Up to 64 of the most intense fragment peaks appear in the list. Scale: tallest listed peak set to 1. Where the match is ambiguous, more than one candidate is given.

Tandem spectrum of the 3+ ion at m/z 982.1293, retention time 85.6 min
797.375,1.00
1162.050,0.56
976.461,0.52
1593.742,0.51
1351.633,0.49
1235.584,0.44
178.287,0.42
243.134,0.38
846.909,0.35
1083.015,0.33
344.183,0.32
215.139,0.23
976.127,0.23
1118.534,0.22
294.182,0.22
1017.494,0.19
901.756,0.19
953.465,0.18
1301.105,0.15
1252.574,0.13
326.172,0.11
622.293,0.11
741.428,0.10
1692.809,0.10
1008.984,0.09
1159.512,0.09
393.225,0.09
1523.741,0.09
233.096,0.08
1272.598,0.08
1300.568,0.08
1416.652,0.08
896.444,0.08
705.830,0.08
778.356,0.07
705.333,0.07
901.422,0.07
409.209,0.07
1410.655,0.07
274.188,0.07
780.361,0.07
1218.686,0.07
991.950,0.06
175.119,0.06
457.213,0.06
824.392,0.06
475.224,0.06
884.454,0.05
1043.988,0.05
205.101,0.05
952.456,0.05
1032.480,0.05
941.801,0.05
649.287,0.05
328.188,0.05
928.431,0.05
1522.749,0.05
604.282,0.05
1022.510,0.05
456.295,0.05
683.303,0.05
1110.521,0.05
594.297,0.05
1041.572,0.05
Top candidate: IETMFSAMQNVVPSHLC[Carbamidomethyl]DTNLFDFK, 0.99
Elemental formula: C130H198N32O40S3
Theoretical neutral mass: 2943.3605 Da
Error: +1.9 ppm
Cleavages seen: 17 of 24
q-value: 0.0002
Taxon: Escherichia coli
Order not fixed by the main ion series: I1-E2, P13-S14, C17-D18, T19-F22, F24-K25
Peak annotations: 205.10 (internal TM-28) | 215.14 (a2) | 233.10 (internal TM) | 243.13 (b2) | 294.18 (y2) | 326.17 (b3-18) | 344.18 (b3) | 409.21 (y3) | 457.21 (b4-18) | 475.22 (b4) | 594.30 (a5) | 604.28 (b5-18) | 622.29 (b5) | 705.33 (y11^2) | 705.83 (y11^2+i) | 780.36 (b7) | 797.38 (y13^2) | 846.91 (y14^2) | 884.45 (y7) | 896.44 (y15^2) | 901.42 (y23^3) | 901.76 (y23^3+i) | 953.47 (y16^2) | 976.13 (parent-18^3) | 976.46 (parent-17^3) | 1008.98 (y17-17^2) | 1017.49 (y17^2) | 1083.02 (y18^2) | 1118.53 (y19^2) | 1159.51 (y9) | 1162.05 (y20^2) | 1235.58 (y21^2) | 1252.57 (b11) | 1272.60 (y10) | 1301.11 (y22^2) | 1351.63 (b12) | 1593.74 (y13) | 1692.81 (y14)

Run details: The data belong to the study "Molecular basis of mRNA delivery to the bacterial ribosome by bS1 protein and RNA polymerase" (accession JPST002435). Sample source (organism): Escherichia coli. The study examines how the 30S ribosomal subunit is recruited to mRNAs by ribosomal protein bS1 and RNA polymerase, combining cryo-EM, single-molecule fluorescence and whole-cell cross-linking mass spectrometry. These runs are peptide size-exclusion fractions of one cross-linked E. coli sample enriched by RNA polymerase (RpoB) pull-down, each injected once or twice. Peptides were generated by digestion with trypsin. Precursors were fragmented using HCD; instrument: Orbitrap Fusion Lumos.